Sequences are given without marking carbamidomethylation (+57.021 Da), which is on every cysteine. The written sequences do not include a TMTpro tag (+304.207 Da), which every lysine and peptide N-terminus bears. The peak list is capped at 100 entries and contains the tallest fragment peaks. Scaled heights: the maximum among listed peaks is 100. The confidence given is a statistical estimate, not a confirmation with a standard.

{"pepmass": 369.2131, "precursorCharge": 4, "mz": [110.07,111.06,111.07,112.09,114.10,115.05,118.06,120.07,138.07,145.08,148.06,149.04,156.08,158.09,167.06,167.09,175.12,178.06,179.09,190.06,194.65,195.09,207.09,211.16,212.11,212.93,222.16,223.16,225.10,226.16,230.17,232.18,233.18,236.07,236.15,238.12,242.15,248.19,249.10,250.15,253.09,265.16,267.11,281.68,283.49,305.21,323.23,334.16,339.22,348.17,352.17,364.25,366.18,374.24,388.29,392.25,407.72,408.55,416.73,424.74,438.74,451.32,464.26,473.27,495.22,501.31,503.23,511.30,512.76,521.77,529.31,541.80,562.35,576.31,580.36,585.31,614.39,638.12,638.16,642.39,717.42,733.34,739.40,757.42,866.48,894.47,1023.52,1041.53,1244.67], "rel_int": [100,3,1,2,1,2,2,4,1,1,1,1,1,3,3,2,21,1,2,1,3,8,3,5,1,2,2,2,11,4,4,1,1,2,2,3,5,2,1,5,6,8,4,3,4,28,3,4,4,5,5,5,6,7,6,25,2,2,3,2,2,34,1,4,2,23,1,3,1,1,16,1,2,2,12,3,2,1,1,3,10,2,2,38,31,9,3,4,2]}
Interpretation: SHLN[Deamidated]HEK
Conf.: high, 99%
Chemical formula: C52[13C]14H106N14[15N]4O19 | Monoisotopic mass: 1472.8233 Da | Intensity explained: 71% | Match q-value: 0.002 | Protein match: NADP-dependent malic enzyme, mitochondrial-like (LOC103054707, A0A9F2RE26) | Position in protein: 31-37 | Species: Python bivittatus | Residues whose order the peaks leave open: none
Annotation: {"y1": 451.32, "y1^2": 226.16, "y2": 580.36, "y3": 717.42, "y4^2": 416.73, "y5^2": 473.27, "y6^2": 541.80, "b1": 392.25, "b2": 529.31, "b2^2": 265.16, "b3": 642.39, "b4": 757.42, "b5": 894.47, "b6": 1023.52, "y2-H2O": 562.35, "y2-H2O^2": 281.68, "y4-H2O^2": 407.72, "y5-H2O^2": 464.26, "b2-H2O": 511.30, "b4-H2O": 739.40, "b5-H2O^2": 438.74, "a1": 364.25, "a2": 501.31, "a3": 614.39, "a5": 866.48, "int N[Deamidated]H-CO": 225.10, "int HE-H2O": 249.10, "int N[Deamidated]H": 253.09, "int HE": 267.11, "int HLN[Deamidated]": 366.18, "int LN[Deamidated]HE": 495.22, "int HLN[Deamidated]H": 503.23, "Imm-H": 110.07, "intact tag": 305.21}

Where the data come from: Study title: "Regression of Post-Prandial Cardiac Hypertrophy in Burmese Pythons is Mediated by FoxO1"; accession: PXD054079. Sample source (organism): Python bivittatus. Digestion enzyme: trypsin. The instrument in this experiment was Q Exactive HF-X. Charge deconvolution was applied to those fragments whose charge was readable.